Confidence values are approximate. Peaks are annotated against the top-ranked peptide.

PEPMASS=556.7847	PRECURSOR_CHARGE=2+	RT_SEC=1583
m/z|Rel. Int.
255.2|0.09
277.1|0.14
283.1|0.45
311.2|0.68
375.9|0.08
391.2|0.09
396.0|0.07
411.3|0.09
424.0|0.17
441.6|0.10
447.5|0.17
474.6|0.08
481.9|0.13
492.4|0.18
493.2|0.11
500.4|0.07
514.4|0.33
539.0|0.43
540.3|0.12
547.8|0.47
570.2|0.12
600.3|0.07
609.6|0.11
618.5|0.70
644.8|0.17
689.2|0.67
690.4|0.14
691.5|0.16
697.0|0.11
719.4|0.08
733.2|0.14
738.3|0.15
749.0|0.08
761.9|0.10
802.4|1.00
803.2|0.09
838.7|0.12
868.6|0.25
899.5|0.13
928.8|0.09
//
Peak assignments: 618.5: y6, 689.2: y7, 802.4: y8, 311.2: b2, 424.0: b3, 738.3: b7, 600.3: y6-H2O, 283.1: a2, 396.0: a3, 547.8: parent-H2O++, 803.2: y8 isotope
Assignment: YFLAGEGVEK
Assignment confidence: 0.90
Modified residues: none | Chemical formula: C52H77N11O16 | Backbone bonds with an ion: 4 of 9 | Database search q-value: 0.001 | From protein: Enolase (eno, A0A1F2PII7) | Residues: 256-265 | Measured neutral mass: 1111.555 Da | Residues whose order the peaks leave open: Y1-F2, G5-G7, V8-K10

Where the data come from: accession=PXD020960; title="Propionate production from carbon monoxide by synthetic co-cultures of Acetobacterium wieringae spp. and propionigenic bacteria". Species listed for the study: Acetobacterium wieringae and Anaerotignum neopropionicum DSM 3847. Recorded for this sample: strain: Acetobacterium wieringae strain JM + Anaerotignum neopropionicum DSM 3847; material: cell pellet; treatment: carbon monoxide with 20 mM acetate; medium: basal medium with 1 mM formate, 0.1 g/L yeast extract, 20 mM acetate, CO/N2/CO2 (50:30:20) headspace; time: day 15; extract: SDS lysate, in-gel trypsin digest; fraction: gel slice 2. Cleaved with trypsin. Data were collected with CID fragmentation on LTQ Orbitrap. Fragment tolerance: 0.5 m/z.